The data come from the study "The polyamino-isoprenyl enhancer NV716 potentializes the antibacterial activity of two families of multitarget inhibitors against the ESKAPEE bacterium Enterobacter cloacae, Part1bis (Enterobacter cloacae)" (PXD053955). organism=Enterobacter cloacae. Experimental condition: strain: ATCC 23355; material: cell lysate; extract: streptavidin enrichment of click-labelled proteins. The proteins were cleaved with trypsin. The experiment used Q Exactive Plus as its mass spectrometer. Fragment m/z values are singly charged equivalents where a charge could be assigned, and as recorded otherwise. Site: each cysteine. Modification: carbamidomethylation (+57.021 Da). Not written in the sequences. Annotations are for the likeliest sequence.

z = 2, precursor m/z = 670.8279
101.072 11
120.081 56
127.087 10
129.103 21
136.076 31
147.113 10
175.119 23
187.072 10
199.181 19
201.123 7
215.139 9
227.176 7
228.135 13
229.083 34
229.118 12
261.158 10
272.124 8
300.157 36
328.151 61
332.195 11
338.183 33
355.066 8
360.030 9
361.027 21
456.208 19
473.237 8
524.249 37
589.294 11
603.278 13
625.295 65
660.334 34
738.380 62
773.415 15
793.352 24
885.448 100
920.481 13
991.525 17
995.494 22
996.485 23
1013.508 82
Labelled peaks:
- imm(Q), 101.072
- imm(F), 120.081
- imm(Y), 136.076
- y1, 175.119
- int. GE, 187.072
- int. LT, 215.139
- int. VQ, 228.135
- b2, 229.083
- int. FL, 261.158
- a3, 300.157
- b3, 328.151
- y2, 338.183
- b4, 456.208
- y4, 524.249
- b5, 603.278
- y5, 625.295
- y6, 738.380
- y7, 885.448
- y8-H2O, 995.494
- y8-NH3, 996.485
- y8, 1013.508
Sequences that fit: {"[Formyl]-EAVQFLTGEYR": "high, 90%"}
Chemical formula: C60H89N15O20 | Calculated mass: 1339.6408 Da | Precursor mass error: +0.3 ppm | Backbone bonds with an ion: 8 of 10 | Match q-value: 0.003 | Protein match: Thymidine phosphorylase (deoA, A0A156Q694) | Residues: 262-272 | Species: Enterobacter cloacae | Order not shown by the fragments: E1-A2, G8-E9